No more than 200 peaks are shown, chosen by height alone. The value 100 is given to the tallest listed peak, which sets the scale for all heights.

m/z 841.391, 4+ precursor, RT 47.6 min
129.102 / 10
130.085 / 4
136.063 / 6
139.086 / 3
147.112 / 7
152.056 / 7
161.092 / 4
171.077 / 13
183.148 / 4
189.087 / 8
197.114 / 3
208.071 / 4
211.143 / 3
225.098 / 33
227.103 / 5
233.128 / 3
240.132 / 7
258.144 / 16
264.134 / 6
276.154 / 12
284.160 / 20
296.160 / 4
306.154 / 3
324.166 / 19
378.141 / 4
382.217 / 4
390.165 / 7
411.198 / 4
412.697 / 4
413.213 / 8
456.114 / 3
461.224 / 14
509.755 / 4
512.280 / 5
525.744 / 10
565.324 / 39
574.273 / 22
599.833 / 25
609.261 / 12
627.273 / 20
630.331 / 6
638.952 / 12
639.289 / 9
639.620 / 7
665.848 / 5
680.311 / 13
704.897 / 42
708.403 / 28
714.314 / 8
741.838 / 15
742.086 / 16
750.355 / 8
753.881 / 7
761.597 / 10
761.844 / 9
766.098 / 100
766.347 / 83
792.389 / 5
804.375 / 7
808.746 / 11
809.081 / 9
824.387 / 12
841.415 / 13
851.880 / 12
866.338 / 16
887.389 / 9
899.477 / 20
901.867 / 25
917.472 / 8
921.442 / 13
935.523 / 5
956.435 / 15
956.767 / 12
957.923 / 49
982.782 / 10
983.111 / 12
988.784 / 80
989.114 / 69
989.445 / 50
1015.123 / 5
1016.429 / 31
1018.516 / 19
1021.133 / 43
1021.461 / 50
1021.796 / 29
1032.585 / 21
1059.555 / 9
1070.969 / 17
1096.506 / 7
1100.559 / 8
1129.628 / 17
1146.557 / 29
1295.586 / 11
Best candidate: STLPPAGRPSEEPEPDY(ph)EAIQTLNREEEK (high)
Mods: phosphorylation on Y17; Chemical formula: C140H221N38O56P; Calculated monoisotopic mass: 3361.5351 Da; Matched intensity: 54%; Cleavages seen: 15 of 28; Observed mass: 3361.535 Da; Specificity: one end was not made by the enzyme; Stretches of unproven order: S1-T2, A6-E12, P13-E14, P15-D16, Y17-E18, N24-E27
Fragment matches:
147.112	y1
276.154	y2
804.375	y6
917.472	y7
1018.516	y8
509.755	y8²⁺
1146.557	y9
630.331	y10²⁺
665.848	y11²⁺
851.880	y13²⁺
957.923	y15²⁺
638.952	y15³⁺
1070.969	y17²⁺
714.314	y17³⁺
956.435	y24³⁺
988.784	y25³⁺
1021.133	y26³⁺
766.098	y26⁴⁺
189.087	b2
129.102	y1-H2O
130.085	y1-NH3
258.144	y2-H2O
171.077	b2-H2O
284.160	b3-H2O
161.092	a2
382.217	int(PAGR)
456.114	int(PDY(ph))
639.289	y15³⁺ iso1
639.620	y15³⁺ iso2
766.347	y26⁴⁺ iso1
956.767	y24³⁺ iso1
989.114	y25³⁺ iso1
989.445	y25³⁺ iso2
1021.461	y26³⁺ iso1
1021.796	y26³⁺ iso2

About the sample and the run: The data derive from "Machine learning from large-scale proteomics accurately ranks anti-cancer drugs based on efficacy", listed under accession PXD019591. The sample under study is from Homo sapiens. Conditions of this sample: material: cancer cell line. The peptides come from proteins digested with trypsin. MS used: Q Exactive Plus.